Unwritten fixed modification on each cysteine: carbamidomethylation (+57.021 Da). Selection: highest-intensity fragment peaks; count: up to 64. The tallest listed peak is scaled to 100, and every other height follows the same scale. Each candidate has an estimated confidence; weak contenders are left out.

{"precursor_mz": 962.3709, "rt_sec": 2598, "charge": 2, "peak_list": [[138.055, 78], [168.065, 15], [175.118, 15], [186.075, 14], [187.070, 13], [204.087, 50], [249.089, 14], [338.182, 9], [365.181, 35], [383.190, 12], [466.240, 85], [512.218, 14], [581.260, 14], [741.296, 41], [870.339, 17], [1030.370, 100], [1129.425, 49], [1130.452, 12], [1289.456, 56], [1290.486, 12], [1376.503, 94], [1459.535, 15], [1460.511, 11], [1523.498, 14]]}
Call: EGLTM(ox)SCVCECDGAYR
Confidence: 0.99
Elemental formula: C74H118N22O30S4
Monoisotopic mass: 1922.7267 Da
Intensity explained: 68%
Cleavages seen: 11 of 15
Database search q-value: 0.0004
Protein match: Uncharacterized protein (DPMN_031324, A0A9D4RH80)
Location: 2261-2276
Observed mass: 1922.727 Da
Assigned peaks: 175.118 y1 | 338.182 y2 | 466.240 y4 | 581.260 y5 | 741.296 y6 | 870.339 y7 | 1030.370 y8 | 1129.425 y9 | 1289.456 y10 | 1376.503 y11 | 187.070 b2 | 1459.535 y12-CH4SO | 383.190 b4-H2O | 249.089 int(TM(ox))

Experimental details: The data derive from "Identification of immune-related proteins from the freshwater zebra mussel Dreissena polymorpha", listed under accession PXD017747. Species sampled: Dreissena polymorpha. Proteolytic enzyme: trypsin. MS used: Q Exactive HF.